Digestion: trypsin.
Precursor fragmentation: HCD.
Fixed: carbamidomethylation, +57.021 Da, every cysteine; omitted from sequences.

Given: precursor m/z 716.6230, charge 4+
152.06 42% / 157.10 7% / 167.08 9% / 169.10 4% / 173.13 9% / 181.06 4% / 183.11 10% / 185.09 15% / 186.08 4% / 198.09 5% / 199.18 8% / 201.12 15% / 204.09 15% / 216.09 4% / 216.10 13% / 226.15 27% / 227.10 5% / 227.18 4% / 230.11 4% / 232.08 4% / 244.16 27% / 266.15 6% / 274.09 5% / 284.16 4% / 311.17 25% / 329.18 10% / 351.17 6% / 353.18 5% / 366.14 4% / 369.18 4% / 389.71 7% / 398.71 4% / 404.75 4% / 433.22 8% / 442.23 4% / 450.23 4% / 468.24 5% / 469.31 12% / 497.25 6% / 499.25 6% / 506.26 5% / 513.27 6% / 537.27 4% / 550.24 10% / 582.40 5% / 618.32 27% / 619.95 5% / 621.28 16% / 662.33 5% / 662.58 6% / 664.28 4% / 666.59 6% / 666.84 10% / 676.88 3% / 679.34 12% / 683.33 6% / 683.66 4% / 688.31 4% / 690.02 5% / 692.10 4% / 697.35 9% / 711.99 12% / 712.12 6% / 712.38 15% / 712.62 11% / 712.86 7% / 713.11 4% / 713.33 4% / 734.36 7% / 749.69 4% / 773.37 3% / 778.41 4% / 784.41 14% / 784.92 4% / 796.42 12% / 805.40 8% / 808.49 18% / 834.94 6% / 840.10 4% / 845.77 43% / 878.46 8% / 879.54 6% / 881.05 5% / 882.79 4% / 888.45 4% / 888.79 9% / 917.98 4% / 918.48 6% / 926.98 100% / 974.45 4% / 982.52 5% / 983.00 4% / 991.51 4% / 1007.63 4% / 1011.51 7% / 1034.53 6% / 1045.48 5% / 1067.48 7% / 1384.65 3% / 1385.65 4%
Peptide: VTQPSPSVSQPSTSQSEEKAPELPKPK - secure
Share of listed intensity explained: 62% | Cleavages seen: 15 of 26 | Neutral mass: 2862.463 Da
Assignments: 157.10 internal PS-CO, 167.08 internal PS-H2O, 169.10 internal AP, 173.13 a2, 183.11 b2-H2O, 185.09 internal PS, 198.09 internal SQ-H2O, 201.12 b2, 216.10 internal SQ, 226.15 y2-H2O, 227.10 internal PE, 230.11 internal TQ, 244.16 y2, 266.15 internal PSV-H2O, 284.16 internal PSV, 311.17 b3-H2O, 329.18 b3, 369.18 internal PSPS, 404.75 y7++, 468.24 internal PSPSV, 469.31 y4, 499.25 internal PSVSQ, 513.27 b5, 582.40 y5, 618.32 y17+++, 666.59 y25++++, 666.84 y25++++ isotope, 676.88 y12++, 679.34 b7-H2O, 690.02 y19+++, 697.35 b7, 712.12 p-H2O++++, 778.41 b8-H2O, 784.41 y14++, 796.42 b8, 808.49 y7, 834.94 y15++, 845.77 y24+++, 878.46 y16++, 888.45 y25+++, 888.79 y25+++ isotope, 917.98 y17-H2O++, 918.48 y17-H2O++ isotope, 926.98 y17++, 1007.63 y9, 1011.51 b10, 1034.53 y19++